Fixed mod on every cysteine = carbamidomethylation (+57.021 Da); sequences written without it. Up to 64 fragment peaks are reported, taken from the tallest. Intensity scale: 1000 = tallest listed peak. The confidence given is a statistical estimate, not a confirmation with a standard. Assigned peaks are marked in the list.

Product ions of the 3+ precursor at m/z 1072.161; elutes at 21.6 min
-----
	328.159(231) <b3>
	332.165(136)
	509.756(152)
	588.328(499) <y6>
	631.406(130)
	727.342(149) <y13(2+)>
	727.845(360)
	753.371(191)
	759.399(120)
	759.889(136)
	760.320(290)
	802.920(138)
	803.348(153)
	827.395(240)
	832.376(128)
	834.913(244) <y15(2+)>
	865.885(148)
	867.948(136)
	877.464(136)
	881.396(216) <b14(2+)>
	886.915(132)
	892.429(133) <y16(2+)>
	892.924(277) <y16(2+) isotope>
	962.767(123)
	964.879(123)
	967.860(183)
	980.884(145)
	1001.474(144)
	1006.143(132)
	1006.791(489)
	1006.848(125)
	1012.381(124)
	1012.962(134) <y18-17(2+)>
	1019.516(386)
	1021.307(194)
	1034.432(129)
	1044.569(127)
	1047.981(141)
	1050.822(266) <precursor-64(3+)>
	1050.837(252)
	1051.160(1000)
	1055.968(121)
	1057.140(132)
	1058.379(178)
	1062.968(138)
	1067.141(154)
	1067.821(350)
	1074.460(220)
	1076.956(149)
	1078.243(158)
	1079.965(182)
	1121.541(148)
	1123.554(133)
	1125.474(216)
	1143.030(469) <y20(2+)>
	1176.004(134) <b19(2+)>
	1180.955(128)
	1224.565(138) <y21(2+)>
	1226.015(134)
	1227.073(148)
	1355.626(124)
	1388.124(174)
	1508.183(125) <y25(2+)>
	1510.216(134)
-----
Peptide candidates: {"AQQLYYYKDEEDSKPQGCM[+15.9949]YLPGSTVK": 0.90}
Modified residues: oxidation on M19
Molecular formula: C141H212N34O48S2
Theoretical neutral mass: 3213.4635 Da
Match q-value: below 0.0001
Source protein: Rho GTPase-activating protein 25 (Arhgap25, Q8BYW1)
Protein positions: 72-98
Species: Mus musculus
Neutral mass: 3213.461 Da
Order not shown by the fragments: A1-Q2, L4-Y6, K8-E11, S13-K14, P15-M19, Y20-L21, P22-K27

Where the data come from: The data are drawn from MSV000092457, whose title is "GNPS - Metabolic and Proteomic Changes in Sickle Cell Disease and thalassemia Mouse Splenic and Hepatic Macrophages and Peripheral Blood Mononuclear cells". Sample origin: Mus musculus. Recorded for this sample: material: spleen macrophages; health: beta-thalassemia; genotype: Hbbth3/+ (heterozygous beta1/beta2 globin deletion). Digested with trypsin. The experiment used timsTOF Pro 2 as its mass spectrometer.